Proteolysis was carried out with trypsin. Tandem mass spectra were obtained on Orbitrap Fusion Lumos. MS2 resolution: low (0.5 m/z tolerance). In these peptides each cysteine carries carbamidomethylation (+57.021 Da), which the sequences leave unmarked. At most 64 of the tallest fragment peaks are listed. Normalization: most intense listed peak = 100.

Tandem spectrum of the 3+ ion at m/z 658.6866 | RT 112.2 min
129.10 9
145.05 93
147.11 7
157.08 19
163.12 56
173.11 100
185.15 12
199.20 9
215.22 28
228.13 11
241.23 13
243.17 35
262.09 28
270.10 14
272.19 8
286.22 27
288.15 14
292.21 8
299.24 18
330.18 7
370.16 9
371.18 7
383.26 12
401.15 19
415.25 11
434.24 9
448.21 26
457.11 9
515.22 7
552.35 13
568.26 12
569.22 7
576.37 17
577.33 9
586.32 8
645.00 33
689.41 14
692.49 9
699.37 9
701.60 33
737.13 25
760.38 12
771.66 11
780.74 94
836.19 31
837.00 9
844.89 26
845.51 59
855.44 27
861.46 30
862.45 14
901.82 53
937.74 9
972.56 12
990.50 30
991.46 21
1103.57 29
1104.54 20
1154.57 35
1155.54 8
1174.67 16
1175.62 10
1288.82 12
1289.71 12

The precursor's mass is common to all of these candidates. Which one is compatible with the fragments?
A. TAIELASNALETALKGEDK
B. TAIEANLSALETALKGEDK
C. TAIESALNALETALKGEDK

C.

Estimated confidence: very strong, 99%
Annotated peaks:
ion	m/z
y1	147.11
y2	262.09
y4	448.21
y5	576.37
y6	689.41
y7	760.38
y8	861.46
y9	990.50
y10	1103.57
y10 2+	552.35
y11	1174.67
y12	1288.82
y12 2+	645.00
y13 2+	701.60
y14 2+	737.13
y15 2+	780.74
y16 2+	844.89
y17 2+	901.82
b2	173.11
b3	286.22
b4	415.25
y1-H2O	129.10
y13-H2O 2+	692.49
a2	145.05
y5 M+1	577.33
y8 M+1	862.45
y9 M+1	991.46
y10 M+1	1104.54
y11 M+1	1175.62